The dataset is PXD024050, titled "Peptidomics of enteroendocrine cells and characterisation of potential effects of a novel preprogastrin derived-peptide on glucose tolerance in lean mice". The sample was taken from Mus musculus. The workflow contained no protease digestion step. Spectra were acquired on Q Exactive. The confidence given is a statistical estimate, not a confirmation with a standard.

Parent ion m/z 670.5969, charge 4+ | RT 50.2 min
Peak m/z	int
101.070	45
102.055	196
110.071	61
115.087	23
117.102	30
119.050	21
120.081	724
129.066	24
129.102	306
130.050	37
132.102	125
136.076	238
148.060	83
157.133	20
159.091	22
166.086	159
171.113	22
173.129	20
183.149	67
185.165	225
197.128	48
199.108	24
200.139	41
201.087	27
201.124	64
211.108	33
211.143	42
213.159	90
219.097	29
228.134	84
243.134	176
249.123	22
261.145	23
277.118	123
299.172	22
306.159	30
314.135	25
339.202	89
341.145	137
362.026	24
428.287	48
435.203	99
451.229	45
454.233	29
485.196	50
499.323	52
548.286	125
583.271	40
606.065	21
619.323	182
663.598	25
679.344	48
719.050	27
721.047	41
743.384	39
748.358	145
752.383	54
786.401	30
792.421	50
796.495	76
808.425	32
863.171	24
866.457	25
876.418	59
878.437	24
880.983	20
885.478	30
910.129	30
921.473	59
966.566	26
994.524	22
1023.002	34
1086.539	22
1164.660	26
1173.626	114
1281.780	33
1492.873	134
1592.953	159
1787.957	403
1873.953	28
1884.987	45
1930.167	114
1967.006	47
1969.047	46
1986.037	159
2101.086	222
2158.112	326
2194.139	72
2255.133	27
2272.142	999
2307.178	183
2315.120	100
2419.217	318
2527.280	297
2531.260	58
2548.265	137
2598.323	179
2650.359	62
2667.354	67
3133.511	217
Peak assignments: 101.070: immonium Q, 102.055: immonium E, 110.071: immonium H, 120.081: immonium F, 132.102: y(1), 159.091: immonium W, 171.113: int(PT-CO), 199.108: int(PT), 200.139: a(2), 211.108: b(2)-NH3, 228.134: b(2), 243.134: y(2)-H2O, 249.123: int(FE-CO), 261.145: y(2), 277.118: int(FE), 299.172: b(3), 314.135: int(PTD), 485.196: int(PTDGN), 885.478: b(15)-H2O 2+, 1787.957: b(15), 1884.987: b(16), 1969.047: b(17)-NH3, 1986.037: b(17), 2101.086: b(18), 2158.112: b(19), 2255.133: b(20)-NH3, 2272.142: b(20), 2419.217: b(21), 2531.260: b(22)-NH3, 2548.265: b(22)
Hits:
1) VQAKSWTLKKHFEGFPTDGNFEL 90%
Monoisotopic mass: 2678.3493 Da; Mass error: +3.4 ppm; Explained intensity: 47%; Backbone bonds with an ion: 10 of 22; From protein: Prostaglandin reductase 1 (Ptgr1, Q91YR9); Protein positions: 2-24; Organism: Mus musculus; Order not fixed by the main ion series: V1-Q2, K4-F15